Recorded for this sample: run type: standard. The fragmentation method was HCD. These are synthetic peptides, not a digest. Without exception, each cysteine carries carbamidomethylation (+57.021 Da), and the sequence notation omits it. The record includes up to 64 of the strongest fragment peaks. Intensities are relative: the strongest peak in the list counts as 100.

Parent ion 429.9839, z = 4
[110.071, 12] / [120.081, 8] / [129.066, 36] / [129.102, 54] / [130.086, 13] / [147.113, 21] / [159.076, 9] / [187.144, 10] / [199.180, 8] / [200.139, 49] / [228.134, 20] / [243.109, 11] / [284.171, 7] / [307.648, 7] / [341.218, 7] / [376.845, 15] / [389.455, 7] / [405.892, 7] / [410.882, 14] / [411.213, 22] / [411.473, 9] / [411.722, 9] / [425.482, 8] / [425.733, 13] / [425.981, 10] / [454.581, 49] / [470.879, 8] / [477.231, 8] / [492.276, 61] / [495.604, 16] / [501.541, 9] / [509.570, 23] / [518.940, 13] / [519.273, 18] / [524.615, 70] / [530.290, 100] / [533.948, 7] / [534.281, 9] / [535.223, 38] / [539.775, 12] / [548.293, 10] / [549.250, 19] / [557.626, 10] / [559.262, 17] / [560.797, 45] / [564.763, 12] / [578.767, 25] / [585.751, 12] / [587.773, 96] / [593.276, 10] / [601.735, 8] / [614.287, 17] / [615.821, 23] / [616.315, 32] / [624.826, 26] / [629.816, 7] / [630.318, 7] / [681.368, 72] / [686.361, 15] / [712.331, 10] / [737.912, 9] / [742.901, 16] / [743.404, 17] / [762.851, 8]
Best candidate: GANLIQHQKIHSNEK (prob. 99%)
Precursor error: -0.1 ppm | Intensity explained: 48% | Cleavages seen: 8 of 14 | Neutral mass: 1715.906 Da | Stretches of unproven order: G1-A2, H7-I10, S12-E14
What each peak is: 147.113 y1+, 477.231 y4+, 614.287 y5+, 307.648 y5++, 560.797 y9++, 624.826 y10++, 681.368 y11++, 454.581 y11+++, 737.912 y12++, 530.290 y13+++, 129.066 b2+, 243.109 b3+, 129.102 y1-H2O+, 130.086 y1-NH3+, 615.821 y10-H2O++, 616.315 y10-NH3++, 425.482 precursor-H2O++++, 200.139 internal-NL-CO, 228.134 internal-NL, 341.218 internal-NLI, 110.071 immonium H, 425.733 precursor-H2O++++ isotope, 425.981 precursor-H2O++++ 2nd isotope